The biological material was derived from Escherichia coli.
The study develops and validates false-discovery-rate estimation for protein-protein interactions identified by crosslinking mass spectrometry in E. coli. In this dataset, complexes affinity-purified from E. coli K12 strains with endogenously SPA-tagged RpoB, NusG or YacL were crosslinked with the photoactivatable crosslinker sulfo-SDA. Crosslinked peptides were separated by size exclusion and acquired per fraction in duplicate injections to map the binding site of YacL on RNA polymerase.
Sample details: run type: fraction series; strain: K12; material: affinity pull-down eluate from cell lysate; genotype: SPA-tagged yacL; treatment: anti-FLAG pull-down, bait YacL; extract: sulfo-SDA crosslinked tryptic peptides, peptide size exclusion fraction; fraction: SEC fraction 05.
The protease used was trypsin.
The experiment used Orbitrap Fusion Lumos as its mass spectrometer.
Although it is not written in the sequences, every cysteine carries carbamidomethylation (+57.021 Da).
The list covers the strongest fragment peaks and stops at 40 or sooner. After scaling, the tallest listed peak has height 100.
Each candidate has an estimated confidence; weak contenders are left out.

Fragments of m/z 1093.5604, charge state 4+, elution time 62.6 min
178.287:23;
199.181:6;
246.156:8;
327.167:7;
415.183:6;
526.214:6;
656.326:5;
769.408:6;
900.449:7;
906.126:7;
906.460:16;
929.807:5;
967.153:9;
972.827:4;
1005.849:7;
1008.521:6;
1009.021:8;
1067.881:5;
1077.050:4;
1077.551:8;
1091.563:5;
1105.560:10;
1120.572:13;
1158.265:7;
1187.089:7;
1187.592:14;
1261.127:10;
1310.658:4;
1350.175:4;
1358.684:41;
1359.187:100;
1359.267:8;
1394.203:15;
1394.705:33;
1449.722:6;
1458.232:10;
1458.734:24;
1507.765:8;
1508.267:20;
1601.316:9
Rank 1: ILQDEGLMISASVVQAPVFYGHAQMVNFEALRPLAAEEAR
Confidence: 0.90
Mods: none
Elemental formula: C195H308N52O58S2
Calculated mass: 4370.2191 Da
Share of listed intensity explained: 77%
Bond coverage: 12 of 39
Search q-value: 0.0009
Source protein: USG-1 protein (usg, P08390)
Measured neutral mass: 4370.212 Da
Order not fixed by the main ion series: I1-G6, I9-V13, P17-F19, A23-E38, A39-R40
Explained peaks: 246.156: y2 | 1008.521: y18++ | 1077.050: y19++ | 1105.560: y20++ | 1187.089: y21++ | 1358.684: y24++ | 906.126: y24+++ | 1394.203: y25++ | 929.807: y25+++ | 1458.232: y26++ | 1507.765: y27++ | 656.326: b6 | 769.408: b7 | 900.449: b8 | 1350.175: y24-NH3++ | 1449.722: y26-NH3++ | 199.181: a2 | 415.183: DEGL internal | 906.460: y24+++ iso1 | 1009.021: y18++ iso1 | 1077.551: y19++ iso1 | 1187.592: y21++ iso1 | 1359.187: y24++ iso1 | 1394.705: y25++ iso1 | 1458.734: y26++ iso1 | 1508.267: y27++ iso1